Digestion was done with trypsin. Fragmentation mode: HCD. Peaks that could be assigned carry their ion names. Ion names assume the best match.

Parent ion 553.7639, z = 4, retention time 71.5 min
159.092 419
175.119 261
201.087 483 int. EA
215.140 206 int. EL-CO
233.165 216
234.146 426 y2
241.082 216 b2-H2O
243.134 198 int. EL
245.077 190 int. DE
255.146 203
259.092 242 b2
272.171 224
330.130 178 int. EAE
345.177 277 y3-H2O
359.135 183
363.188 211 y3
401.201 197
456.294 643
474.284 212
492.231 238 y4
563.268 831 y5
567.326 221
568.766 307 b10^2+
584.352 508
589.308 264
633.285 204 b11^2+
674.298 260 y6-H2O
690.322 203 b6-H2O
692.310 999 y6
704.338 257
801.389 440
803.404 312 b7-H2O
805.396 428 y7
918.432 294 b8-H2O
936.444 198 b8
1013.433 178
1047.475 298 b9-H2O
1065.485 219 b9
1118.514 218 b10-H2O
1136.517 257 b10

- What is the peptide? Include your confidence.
  EELQHALDEAEAALEAEESK (99%)